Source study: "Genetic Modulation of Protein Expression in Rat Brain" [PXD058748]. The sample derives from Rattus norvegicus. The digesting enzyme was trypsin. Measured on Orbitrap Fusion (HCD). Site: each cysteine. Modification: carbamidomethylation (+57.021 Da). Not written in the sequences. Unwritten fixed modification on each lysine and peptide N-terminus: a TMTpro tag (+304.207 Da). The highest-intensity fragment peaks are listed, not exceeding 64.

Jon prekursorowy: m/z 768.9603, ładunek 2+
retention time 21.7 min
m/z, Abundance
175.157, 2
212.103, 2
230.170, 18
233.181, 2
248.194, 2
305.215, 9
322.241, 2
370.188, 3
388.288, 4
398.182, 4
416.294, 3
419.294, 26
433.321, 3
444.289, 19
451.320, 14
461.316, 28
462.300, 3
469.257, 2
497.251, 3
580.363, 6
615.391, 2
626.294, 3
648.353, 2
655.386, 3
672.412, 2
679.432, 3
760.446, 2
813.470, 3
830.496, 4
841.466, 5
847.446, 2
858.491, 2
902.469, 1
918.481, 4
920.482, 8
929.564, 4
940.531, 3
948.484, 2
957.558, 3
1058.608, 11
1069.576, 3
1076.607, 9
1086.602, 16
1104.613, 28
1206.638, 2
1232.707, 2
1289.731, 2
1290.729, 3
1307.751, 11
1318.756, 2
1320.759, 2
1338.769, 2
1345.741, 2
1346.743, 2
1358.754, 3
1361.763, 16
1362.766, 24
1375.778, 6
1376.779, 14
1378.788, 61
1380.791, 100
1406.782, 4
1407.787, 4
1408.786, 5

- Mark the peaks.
  internal PGG 212.103
tag ion 305.215
internal PGGW 398.182
a1 433.321
y1 451.320
b1 461.316
internal PGGWV 497.251
y2 580.363
b3 615.391
internal PGGWVE 626.294
b4-NH3 655.386
b4 672.412
y3 679.432
parent-NH3^2 760.446
a5 830.496
b5-NH3 841.466
b5 858.491
a6 929.564
b6-NH3 940.531
b6 957.558
a7 1058.608
b7-NH3 1069.576
y7 1076.607
b7 1086.602

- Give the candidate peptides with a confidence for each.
  1. RPGGWVEK (99%)

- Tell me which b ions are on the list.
  b1, b3, b4, b5, b6 and b7.